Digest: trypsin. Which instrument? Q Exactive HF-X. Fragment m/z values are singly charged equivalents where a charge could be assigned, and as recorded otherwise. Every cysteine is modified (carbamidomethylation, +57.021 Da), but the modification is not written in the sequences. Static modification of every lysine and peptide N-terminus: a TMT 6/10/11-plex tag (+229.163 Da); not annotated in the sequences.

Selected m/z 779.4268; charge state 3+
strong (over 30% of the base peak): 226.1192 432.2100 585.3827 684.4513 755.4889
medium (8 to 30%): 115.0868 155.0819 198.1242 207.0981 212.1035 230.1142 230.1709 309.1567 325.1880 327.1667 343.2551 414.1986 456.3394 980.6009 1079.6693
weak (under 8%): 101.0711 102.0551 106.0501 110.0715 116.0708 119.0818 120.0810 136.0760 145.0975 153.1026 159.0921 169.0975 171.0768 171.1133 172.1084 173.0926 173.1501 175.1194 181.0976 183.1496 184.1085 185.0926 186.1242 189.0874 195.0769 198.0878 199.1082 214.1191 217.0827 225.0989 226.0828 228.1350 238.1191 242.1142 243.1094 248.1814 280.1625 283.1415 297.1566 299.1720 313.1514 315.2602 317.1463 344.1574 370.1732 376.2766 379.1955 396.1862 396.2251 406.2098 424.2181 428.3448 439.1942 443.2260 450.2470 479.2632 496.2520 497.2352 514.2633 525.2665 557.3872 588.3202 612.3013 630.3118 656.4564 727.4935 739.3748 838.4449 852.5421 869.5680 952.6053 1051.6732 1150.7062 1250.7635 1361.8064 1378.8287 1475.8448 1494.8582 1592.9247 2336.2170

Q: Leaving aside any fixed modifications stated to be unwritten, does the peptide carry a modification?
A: No, none.

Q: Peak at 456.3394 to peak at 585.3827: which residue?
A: Difference 129.0433, in line with glutamate (E) (residue mass 129.0426).

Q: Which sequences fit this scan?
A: IIEVAPQVATQNVNPTPGATS, probability 0.99

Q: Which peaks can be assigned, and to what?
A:
106.0501  y1
207.0981  y2
432.2100  y5
630.3118  y7
343.2551  b1
456.3394  b2
585.3827  b3
684.4513  b4
755.4889  b5
852.5421  b6
980.6009  b7
1079.6693  b8
1150.7062  b9
1592.9247  b13
189.0874  y2-H2O
317.1463  y4-H2O
414.1986  y5-H2O
612.3013  y7-H2O
1361.8064  b11-H2O
1475.8448  b12-H2O
315.2602  a1
428.3448  a2
557.3872  a3
656.4564  a4
727.4935  a5
952.6053  a7
1051.6732  a8
145.0975  AT-CO internal
155.0819  PG internal
169.0975  AP internal
171.1133  VA internal
173.0926  AT internal
181.0976  PT-H2O internal
184.1085  NP-CO internal
186.1242  NV-CO internal
198.1242  PQ-CO internal
199.1082  PT internal
212.1035  NP internal
214.1191  NV internal
226.1192  PQ internal
228.1350  QV internal
230.1142  TQ internal
243.1094  QN internal
297.1566  APQ internal
299.1720  QVA internal
313.1514  NPT internal
325.1880  PQV internal
327.1667  TPGA internal
344.1574  TQN internal
396.2251  VAPQ internal
424.2181  PTPGA internal
443.2260  TQNV internal
525.2665  PTPGAT internal
101.0711  immonium Q
102.0551  immonium E
230.1709  intact tag